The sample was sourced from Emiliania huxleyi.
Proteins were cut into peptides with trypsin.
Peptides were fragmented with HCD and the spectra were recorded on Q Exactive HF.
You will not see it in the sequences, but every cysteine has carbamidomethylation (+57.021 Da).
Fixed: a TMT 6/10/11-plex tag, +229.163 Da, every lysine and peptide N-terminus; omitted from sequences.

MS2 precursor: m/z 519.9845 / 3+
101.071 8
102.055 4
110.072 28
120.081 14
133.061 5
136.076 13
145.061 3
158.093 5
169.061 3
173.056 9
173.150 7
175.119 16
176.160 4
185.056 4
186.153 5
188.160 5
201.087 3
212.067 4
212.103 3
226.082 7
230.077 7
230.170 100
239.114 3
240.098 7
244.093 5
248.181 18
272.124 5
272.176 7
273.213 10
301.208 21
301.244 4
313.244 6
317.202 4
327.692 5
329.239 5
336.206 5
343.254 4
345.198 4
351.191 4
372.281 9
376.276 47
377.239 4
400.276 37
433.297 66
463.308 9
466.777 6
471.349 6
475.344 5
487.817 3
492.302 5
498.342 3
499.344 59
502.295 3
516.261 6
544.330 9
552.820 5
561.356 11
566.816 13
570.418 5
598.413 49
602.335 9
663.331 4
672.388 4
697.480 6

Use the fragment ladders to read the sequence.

Precursor (3+) at m/z 519.9845: neutral mass 1556.932 Da.

y series, reading in from the C-terminus, initial value water plus a proton (19.018):
y1 376.276: +357.258 = K(+229.16)
y2 433.297: +57.021 = G
y3 561.356: +128.059 = Q
Spacing between the final y ion and MH+: 996.58 = a stretch that the mass alone does not identify

b fragments, read from the N-terminus, starting with one proton (1.007):
b1 301.208: +300.201 = A with the terminal +229.16
b2 400.276: +99.068 = V
b3 499.344: +99.068 = V
b4 598.413: +99.069 = V
b5 697.480: +99.067 = V

From b 697.480, y 561.356 and the neutral mass: 300.11 = a gap that could be H + Y, or N + W

Result: AVVVV[gap 300.11]QGK, incomplete where a mass is shown.

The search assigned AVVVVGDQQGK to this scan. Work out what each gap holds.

300.11 = GDQ (calculated 300.107)
The peptide's calculated mass is 1556.929 Da.

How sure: 99%
Ion assignments:
y1	376.276
y2	433.297
y3	561.356
b1	301.208
b2	400.276
b3	499.344
b4	598.413
b5	697.480
y3-NH3	544.330
y4-NH3	672.388
a1	273.213
a2	372.281
a3	471.349
a4	570.418
internal GD-CO	145.061
internal GD	173.056
internal DQ	244.093
internal VGD	272.124
imm. Q	101.071
tag ion	230.170